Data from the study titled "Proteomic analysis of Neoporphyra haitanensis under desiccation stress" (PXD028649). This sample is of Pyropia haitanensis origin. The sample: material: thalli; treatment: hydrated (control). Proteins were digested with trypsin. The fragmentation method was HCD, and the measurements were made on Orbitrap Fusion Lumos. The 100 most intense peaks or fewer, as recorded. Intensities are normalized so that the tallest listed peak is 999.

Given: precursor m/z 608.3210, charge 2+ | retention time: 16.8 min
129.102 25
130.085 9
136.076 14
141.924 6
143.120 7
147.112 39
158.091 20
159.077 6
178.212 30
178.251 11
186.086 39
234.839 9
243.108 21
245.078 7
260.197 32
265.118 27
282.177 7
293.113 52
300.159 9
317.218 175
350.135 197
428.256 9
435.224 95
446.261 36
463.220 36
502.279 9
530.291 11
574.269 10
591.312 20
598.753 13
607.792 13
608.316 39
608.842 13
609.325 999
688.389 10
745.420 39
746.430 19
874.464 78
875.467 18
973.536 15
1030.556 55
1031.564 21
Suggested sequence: NAGVEGSVVVER (prob. 0.90)
Modifications: none
Molecular formula: C50H86N16O19
Calculated monoisotopic mass: 1214.6255 Da
Mass error: +1.6 ppm
Explained intensity: 15%
Bond coverage: 5 of 11
Neutral mass: 1214.627 Da
Order taken from the database: N1-A2, S7-R12
Assigned peaks:
158.091: a2
186.086: b2
243.108: b3
608.316: p^2
688.389: y6
745.420: y7
874.464: y8
875.467: y8 M+1
973.536: y9
1030.556: y10
1031.564: y10 M+1